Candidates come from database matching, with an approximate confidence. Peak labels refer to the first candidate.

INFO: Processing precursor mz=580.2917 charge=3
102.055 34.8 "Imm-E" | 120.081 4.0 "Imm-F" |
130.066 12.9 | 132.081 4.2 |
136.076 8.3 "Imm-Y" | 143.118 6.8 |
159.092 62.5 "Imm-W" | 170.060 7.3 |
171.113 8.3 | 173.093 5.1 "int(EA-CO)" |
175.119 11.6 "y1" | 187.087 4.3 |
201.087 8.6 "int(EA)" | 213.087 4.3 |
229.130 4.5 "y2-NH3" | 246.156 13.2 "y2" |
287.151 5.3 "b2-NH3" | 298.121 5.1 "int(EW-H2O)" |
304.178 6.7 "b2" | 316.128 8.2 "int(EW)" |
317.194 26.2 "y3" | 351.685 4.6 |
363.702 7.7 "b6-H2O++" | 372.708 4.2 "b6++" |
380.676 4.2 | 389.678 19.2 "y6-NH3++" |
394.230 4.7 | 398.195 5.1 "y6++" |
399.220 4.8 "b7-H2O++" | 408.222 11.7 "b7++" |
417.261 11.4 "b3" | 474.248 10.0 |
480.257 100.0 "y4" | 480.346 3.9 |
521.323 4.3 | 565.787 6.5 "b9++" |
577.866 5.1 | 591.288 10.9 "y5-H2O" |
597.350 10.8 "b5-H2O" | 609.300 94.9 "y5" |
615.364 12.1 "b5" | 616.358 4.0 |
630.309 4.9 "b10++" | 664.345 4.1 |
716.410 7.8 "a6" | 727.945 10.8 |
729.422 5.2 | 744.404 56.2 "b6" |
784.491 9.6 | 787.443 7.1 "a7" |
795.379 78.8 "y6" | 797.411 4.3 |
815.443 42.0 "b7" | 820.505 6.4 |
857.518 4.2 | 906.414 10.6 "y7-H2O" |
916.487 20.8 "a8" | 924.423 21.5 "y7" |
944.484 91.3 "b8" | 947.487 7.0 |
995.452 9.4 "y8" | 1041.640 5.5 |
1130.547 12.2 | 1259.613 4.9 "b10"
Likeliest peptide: FRLPTEAEWEYAAR, confident, 99%
Formula: C80H115N21O23
Precursor mass error: +3.3 ppm
Backbone bonds with an ion: 11 of 13
From protein: Gliding motility-associated lipoprotein GldK (Celly_0759, F0RCB4)
Species: Cellulophaga lytica
Residues whose order the peaks leave open: F1-R2, P4-T5

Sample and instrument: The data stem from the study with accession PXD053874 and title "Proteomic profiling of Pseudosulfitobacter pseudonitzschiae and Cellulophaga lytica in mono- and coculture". The study covers Cellulophaga lytica and Pseudosulfitobacter pseudonitzschiae. Conditions of this sample: material: cells from agar colonies; medium: RMAR agar (1.2% agar). enzyme=trypsin. The measurements used Orbitrap Exploris 480 as the mass spectrometer and HCD for fragmentation.